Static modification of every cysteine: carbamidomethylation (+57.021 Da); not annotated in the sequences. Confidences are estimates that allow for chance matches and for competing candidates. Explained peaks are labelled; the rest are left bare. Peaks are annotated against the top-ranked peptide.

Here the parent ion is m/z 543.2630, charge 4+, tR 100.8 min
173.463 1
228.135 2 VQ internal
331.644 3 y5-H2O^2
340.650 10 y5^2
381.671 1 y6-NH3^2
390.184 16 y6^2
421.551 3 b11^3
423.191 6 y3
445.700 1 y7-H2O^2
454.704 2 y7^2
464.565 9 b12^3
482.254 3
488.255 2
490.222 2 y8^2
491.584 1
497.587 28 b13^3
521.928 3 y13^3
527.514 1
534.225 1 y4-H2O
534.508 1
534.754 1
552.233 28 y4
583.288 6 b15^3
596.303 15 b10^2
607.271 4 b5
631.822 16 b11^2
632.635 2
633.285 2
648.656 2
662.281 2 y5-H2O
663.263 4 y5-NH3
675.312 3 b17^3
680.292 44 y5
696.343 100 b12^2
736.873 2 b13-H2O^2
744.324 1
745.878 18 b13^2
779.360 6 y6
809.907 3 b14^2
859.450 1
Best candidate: KFTDDLRESVAEVQEM[+15.9949]EK [high]
Formula: C91H148N24O35S | Mass error: -1.4 ppm | Explained intensity: 94% | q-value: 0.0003 | Protein: IQ motif and SEC7 domain-containing protein 1 (Iqsec1, Q8R0S2) | Species: Mus musculus | Neutral mass: 2169.023 Da | Order not fixed by the main ion series: K1-D5, L6-V10, M16-E17

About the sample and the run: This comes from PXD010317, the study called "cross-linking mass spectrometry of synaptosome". The material is from Mus musculus. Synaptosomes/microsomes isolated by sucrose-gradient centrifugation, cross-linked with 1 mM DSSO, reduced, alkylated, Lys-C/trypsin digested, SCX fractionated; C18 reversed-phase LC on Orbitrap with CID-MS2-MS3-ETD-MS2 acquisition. Sample details: run type: fraction series; strain: C57BL/6; material: hippocampus; extract: synaptosome fraction; treatment: DSSO cross-linking; fraction: SCX fraction 19. Proteins were subjected to digestion with trypsin. Data were collected with CID fragmentation on LTQ Orbitrap Elite.